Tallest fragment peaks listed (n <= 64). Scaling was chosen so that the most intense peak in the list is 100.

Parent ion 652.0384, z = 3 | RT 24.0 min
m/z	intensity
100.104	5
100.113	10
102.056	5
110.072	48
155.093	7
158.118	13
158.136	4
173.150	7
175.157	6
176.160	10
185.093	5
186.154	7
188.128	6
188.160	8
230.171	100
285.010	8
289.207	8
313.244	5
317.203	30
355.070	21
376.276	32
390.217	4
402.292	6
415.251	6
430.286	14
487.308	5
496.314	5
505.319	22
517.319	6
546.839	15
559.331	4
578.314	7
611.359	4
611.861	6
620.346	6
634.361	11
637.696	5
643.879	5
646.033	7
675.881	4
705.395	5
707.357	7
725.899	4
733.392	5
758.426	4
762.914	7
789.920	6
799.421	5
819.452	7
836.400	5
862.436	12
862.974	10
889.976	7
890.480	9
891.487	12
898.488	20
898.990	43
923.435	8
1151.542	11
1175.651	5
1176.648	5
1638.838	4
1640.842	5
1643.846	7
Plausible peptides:
1. [TMT6plex]-SLSSEETK[TMT6plex]EEK[TMT6plex] [99%]
Modified residues: a TMT 6/10/11-plex tag on the N-terminus, a TMT 6/10/11-plex tag on K8 and a TMT 6/10/11-plex tag on K11; Calculated monoisotopic mass: 1953.0875 Da; Precursor mass error: +3.0 ppm; Explained intensity: 46%; Cleavages seen: 10 of 10; Protein match: Steroid receptor RNA activator 1 (Sra1, Q80VJ2); Residues: 193-203; Taxon: Mus musculus; Neutral mass: 1953.093 Da; Order taken from the database: none
What each peak is:
100.104	5	unassigned
100.113	10	unassigned
102.056	5	immonium E
110.072	48	unassigned
155.093	7	unassigned
158.118	13	unassigned
158.136	4	unassigned
173.150	7	unassigned
175.157	6	unassigned
176.160	10	unassigned
185.093	5	unassigned
186.154	7	unassigned
188.128	6	unassigned
188.160	8	unassigned
230.171	100	whole tag
285.010	8	unassigned
289.207	8	a1+
313.244	5	unassigned
317.203	30	b1+
355.070	21	unassigned
376.276	32	y1+
390.217	4	unassigned
402.292	6	a2+
415.251	6	unassigned
430.286	14	b2+
487.308	5	y2-H2O+
496.314	5	y4++
505.319	22	y2+
517.319	6	b3+
546.839	15	y5++
559.331	4	unassigned
578.314	7	unassigned
611.359	4	y6++
611.861	6	y6++ M+1
620.346	6	unassigned
634.361	11	y3+
637.696	5	unassigned
643.879	5	unassigned
646.033	7	prec-H2O+++
675.881	4	y7++
705.395	5	a5+
707.357	7	unassigned
725.899	4	unassigned
733.392	5	b5+
758.426	4	unassigned
762.914	7	y9++
789.920	6	b10++
799.421	5	unassigned
819.452	7	y10++
836.400	5	unassigned
862.436	12	b6+
862.974	10	unassigned
889.976	7	unassigned
890.480	9	unassigned
891.487	12	unassigned
898.488	20	unassigned
898.990	43	unassigned
923.435	8	unassigned
1151.542	11	unassigned
1175.651	5	unassigned
1176.648	5	unassigned
1638.838	4	unassigned
1640.842	5	unassigned
1643.846	7	unassigned

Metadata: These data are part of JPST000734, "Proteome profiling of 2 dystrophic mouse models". The sample under study is from Mus musculus. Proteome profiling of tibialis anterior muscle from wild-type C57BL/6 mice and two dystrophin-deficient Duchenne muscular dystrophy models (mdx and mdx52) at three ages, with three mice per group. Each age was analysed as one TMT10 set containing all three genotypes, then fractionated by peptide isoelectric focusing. Conditions of this sample: strain: C57BL/6 background; material: tibialis anterior muscle; health: mixed: healthy and Duchenne muscular dystrophy models; time: 80 weeks of age; multiplexed genotypes: wild type, mdx, mdx52 (3 mice each); fraction: IEF fraction 53. Digestion of the proteins employed trypsin. Data were collected with HCD fragmentation on Q Exactive.